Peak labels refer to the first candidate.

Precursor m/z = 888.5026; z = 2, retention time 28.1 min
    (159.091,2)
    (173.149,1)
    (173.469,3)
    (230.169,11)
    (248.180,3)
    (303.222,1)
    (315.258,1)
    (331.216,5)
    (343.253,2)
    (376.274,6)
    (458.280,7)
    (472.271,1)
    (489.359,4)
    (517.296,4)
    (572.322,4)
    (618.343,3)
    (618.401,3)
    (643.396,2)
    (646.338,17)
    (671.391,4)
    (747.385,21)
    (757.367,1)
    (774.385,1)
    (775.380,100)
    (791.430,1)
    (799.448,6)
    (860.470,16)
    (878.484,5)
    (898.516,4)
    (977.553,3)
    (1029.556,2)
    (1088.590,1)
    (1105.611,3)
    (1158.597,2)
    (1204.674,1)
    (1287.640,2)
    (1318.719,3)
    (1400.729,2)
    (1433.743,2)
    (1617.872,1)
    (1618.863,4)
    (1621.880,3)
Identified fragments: 860.470: y5-18 | 230.169: intact tag | 458.280: b2 | 376.274: y1 | 799.448: b5 | 878.484: y5 | 671.391: b4 | 898.516: b6 | 572.322: b3 | 489.359: y2 | 977.553: y6 | 1105.611: y7 | 1318.719: y9 | 618.401: y3 | 643.396: a4 | 1287.640: b9 | 1158.597: b8 | 343.253: b1 | 1029.556: b7 | 1400.729: b10 | 1433.743: y10 | 315.258: a1 | 1204.674: y8 | 1088.590: y7-17
Suggested sequence: (tmt)-LDNVQVMEELK(tmt), 0.99
Molecular formula: C72[13C]8H136N16[15N]2O24S; Monoisotopic mass: 1774.9905 Da; Backbone bonds with an ion: 10 of 10; From protein: LSM complex subunit LSm2 (CTHT_0003570, G0RZN3); Residues: 40-50; Neutral mass: 1774.991 Da; Stretches of unproven order: none

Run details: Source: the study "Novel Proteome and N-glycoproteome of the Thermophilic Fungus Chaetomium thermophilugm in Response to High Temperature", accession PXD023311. Species: Thermochaetoides thermophila. Conditions of this sample: strain: CGMCC 3.17990; material: mycelium; medium: CCM medium; time: 3 days growth; temperature: 30, 50 and 55 °C mixed in one TMT set; fraction: 14. For digestion, trypsin was used. Measured on Q Exactive Plus (HCD).